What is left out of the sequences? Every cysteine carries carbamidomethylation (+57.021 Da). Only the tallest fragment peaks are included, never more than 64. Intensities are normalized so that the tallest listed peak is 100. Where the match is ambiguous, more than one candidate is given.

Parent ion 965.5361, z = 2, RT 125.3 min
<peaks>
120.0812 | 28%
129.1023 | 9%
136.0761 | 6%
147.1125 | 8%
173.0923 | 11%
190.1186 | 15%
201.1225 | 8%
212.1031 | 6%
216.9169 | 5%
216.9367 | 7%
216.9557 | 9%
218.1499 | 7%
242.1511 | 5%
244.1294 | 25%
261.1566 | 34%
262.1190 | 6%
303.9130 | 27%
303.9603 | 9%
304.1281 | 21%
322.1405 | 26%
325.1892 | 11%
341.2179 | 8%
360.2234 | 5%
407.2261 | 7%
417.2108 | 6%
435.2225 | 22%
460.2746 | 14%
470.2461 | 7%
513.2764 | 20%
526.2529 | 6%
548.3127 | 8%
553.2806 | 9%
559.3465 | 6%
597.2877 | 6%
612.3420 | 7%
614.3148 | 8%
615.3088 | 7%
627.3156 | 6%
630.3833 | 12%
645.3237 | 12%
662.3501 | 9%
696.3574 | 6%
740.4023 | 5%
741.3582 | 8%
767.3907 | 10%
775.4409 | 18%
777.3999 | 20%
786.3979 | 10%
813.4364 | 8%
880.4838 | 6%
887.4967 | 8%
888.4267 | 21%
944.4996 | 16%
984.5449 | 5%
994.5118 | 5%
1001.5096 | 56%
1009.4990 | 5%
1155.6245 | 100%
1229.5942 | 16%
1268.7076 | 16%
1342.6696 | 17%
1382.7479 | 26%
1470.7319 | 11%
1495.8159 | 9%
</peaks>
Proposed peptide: SSFLLNLPEDAIAVAIEK [very strong]
Mods: none
Formula: C88H144N20O28
Precursor error: +6.1 ppm
Cleavages seen: 9 of 17
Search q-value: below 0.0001
Organism: Mus musculus
Measured neutral mass: 1929.058 Da
Order taken from the database: S1-F3, P8-I12, A15-E17
Fragment assignments:
<peaks>
120.0812 | 28% imm(F)
129.1023 | 9% y1-18
136.0761 | 6% none
147.1125 | 8% y1
173.0923 | 11% none
190.1186 | 15% none
201.1225 | 8% none
212.1031 | 6% none
216.9169 | 5% none
216.9367 | 7% none
216.9557 | 9% none
218.1499 | 7% none
242.1511 | 5% int. AVA
244.1294 | 25% none
261.1566 | 34% none
262.1190 | 6% none
303.9130 | 27% none
303.9603 | 9% none
304.1281 | 21% b3-18
322.1405 | 26% b3
325.1892 | 11% int. NLP
341.2179 | 8% int. LLN
360.2234 | 5% none
407.2261 | 7% a4
417.2108 | 6% b4-18
435.2225 | 22% b4
460.2746 | 14% y4
470.2461 | 7% none
513.2764 | 20% none
526.2529 | 6% int. PEDAI
548.3127 | 8% b5
553.2806 | 9% none
559.3465 | 6% y5
597.2877 | 6% int. PEDAIA
612.3420 | 7% none
614.3148 | 8% none
615.3088 | 7% none
627.3156 | 6% none
630.3833 | 12% y6
645.3237 | 12% b6-17
662.3501 | 9% b6
696.3574 | 6% none
740.4023 | 5% none
741.3582 | 8% none
767.3907 | 10% none
775.4409 | 18% b7
777.3999 | 20% none
786.3979 | 10% none
813.4364 | 8% none
880.4838 | 6% none
887.4967 | 8% none
888.4267 | 21% none
944.4996 | 16% none
984.5449 | 5% none
994.5118 | 5% none
1001.5096 | 56% none
1009.4990 | 5% none
1155.6245 | 100% y11
1229.5942 | 16% none
1268.7076 | 16% y12
1342.6696 | 17% none
1382.7479 | 26% y13
1470.7319 | 11% none
1495.8159 | 9% y14
</peaks>

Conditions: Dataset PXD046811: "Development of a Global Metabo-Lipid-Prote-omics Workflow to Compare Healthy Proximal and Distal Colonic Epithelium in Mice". Sample species: Mus musculus. Conditions of this sample: genotype: wild type; health: healthy. Digest: trypsin. Measured on Q Exactive HF-X (HCD).